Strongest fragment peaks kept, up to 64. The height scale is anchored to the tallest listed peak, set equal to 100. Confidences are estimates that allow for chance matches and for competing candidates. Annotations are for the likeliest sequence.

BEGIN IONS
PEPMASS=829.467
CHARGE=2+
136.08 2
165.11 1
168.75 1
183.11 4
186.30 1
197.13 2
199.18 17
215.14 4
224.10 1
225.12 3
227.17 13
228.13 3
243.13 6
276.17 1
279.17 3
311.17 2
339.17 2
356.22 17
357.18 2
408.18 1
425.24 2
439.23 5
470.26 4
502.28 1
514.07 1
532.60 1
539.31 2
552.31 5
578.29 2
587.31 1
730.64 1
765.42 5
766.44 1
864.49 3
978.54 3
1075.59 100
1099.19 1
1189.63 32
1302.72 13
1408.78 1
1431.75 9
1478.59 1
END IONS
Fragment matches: [(276.17, "y2 +TR"), (439.23, "y3 +Y"), (552.31, "y4 +I"), (765.42, "y6 +NV"), (864.49, "y7 +V"), (978.54, "y8 +N"), (1075.59, "y9 +P"), (1189.63, "y10 +N"), (1302.72, "y11 +L"), (1431.75, "y12 +E"), (227.17, "b2 +IL"), (356.22, "b3 +E"), (199.18, "a2"), (215.14, "LE-28 internal"), (225.12, "LE-18 internal"), (228.13, "LN internal"), (243.13, "LE internal"), (311.17, "PNV internal"), (357.18, "ELN internal"), (470.26, "LELN internal"), (136.08, "imm Y")]
What it could be:
1. ILELNPNVNVIYTR, 99%
Modified residues: none
Elemental formula: C75H124N20O22
Calculated monoisotopic mass: 1656.9199 Da
Backbone bonds with an ion: 10 of 13
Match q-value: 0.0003
Protein match: N-acetylmuramoyl-L-alanine amidase (SAMN05444388_10255, A0A1M6XRN2)
Residues the ladder does not order: N9-V10, T13-R14

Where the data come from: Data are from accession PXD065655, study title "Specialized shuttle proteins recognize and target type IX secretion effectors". Sample source (organism): Flavobacterium johnsoniae. Experimental condition: strain: CJ1827 (streptomycin-resistant derivative of ATCC 17061); material: cell lysate; medium: Casitone Yeast Extract (CYE); extract: anti-GFP co-immunoprecipitation after DSSO cross-linking. Cleavage enzyme: trypsin. Spectra from Q Exactive Plus. Multiply charged fragments may be listed at their singly charged m/z, since the data were charge-deconvoluted.